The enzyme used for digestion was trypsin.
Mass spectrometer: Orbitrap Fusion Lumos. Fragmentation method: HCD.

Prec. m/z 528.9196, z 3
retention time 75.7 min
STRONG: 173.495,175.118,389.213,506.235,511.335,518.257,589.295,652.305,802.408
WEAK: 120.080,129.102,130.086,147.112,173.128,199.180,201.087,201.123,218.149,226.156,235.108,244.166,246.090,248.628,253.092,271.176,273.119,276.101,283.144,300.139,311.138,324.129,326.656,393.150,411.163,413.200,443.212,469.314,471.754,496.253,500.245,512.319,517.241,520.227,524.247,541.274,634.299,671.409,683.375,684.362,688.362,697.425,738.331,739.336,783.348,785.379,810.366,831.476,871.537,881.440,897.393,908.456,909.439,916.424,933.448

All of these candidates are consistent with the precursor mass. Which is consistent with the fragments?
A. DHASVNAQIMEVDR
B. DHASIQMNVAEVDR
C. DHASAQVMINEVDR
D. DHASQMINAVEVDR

Pick B, DHASIQMNVAEVDR. The number of matched b and y ions is 6 for A, 15 for B, 6 for C and 10 for D.

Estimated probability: 0.99
Peak assignments:
173.128: int. SI-CO
175.118: y1
201.087: int. AE
201.123: int. SI
246.090: int. MN
253.092: b2
273.119: y2-NH3
324.129: b3
326.656: b6²⁺
389.213: y3
393.150: b4-H2O
411.163: b4
496.253: a5
500.245: y4-H2O
506.235: b5-H2O
518.257: y4
524.247: b5
589.295: y5
634.299: b6-H2O
652.305: b6
688.362: y6
783.348: b7
785.379: y7-NH3
802.408: y7
897.393: b8
916.424: y8-NH3
933.448: y8